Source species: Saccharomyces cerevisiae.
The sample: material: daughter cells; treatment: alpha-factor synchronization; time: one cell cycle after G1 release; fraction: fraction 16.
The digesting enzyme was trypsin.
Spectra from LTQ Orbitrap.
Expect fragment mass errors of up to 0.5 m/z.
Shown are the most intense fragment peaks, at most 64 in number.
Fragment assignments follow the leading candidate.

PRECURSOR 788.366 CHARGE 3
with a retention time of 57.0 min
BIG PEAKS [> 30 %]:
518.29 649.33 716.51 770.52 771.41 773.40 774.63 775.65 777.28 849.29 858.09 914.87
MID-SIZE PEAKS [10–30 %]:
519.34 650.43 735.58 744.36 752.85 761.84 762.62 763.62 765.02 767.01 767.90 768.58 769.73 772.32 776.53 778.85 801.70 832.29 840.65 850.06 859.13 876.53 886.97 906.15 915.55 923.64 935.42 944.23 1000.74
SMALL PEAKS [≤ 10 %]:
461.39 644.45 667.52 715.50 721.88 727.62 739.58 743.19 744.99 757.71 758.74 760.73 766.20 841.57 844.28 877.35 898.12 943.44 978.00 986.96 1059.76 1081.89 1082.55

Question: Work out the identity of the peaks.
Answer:
m/z 461.39: y4
m/z 518.29: y5 +G
m/z 649.33: y6 +M
m/z 876.53: y8 +NL
m/z 886.97: y16(2+)
m/z 944.23: y17(2+) +N
m/z 1000.74: y18(2+) +I
m/z 1081.89: y19(2+) +Y
m/z 721.88: y19(3+)
m/z 943.44: b8
m/z 801.70: b14(2+)
m/z 858.09: b15(2+) +L
m/z 923.64: b16(2+) +M
m/z 1059.76: b19(2+) +GSQ
m/z 744.36: b13(2+) or y7-H2O
m/z 519.34: y5 13C
m/z 650.43: y6 13C
m/z 877.35: y8 13C

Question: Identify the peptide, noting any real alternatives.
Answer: LSYINTHNSNDNNNLMGSQAR
Confidence: firm, 99%